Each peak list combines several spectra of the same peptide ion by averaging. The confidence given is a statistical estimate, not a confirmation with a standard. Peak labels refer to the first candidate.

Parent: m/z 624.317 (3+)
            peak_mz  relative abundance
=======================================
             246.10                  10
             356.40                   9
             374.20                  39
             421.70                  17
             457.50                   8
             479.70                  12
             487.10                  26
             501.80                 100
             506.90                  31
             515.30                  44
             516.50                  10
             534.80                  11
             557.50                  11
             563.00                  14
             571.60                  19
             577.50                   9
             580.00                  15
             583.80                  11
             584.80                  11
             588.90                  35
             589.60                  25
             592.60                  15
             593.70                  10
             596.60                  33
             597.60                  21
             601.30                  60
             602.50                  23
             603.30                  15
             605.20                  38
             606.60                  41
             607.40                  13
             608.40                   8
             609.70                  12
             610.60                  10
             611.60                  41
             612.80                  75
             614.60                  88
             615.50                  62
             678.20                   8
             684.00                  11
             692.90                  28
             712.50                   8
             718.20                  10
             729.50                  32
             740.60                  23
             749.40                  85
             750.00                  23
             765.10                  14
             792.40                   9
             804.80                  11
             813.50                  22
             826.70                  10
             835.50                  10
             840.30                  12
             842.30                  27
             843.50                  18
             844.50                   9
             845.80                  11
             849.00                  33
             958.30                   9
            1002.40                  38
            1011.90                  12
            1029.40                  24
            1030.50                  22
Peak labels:
246.10  y2
374.20  y3
487.10  y4
601.30  y5
729.50  y6
842.30  y7
835.50  y16²⁺
958.30  b10
479.70  b10²⁺
1029.40  b11
515.30  b11²⁺
692.90  b14²⁺
749.40  b15²⁺
813.50  b16²⁺
849.00  b17²⁺
712.50  y6-NH3
684.00  b14-H2O²⁺
Top hit: SNGGTNAENLALQNIQAR (confident)
Chemical formula: C75H127N27O29
Intensity explained: 31%
Protein match: Putative glutamine-dependent NAD(+) synthetase (SPCC553.02, O74940)
Residues: 472-489
Residues the ladder does not order: S1-N2, G3-L10

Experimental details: Sample: Schizosaccharomyces pombe. The experiment used CID for fragmentation. Fragments were measured at unit resolution, so match them within 0.5 m/z.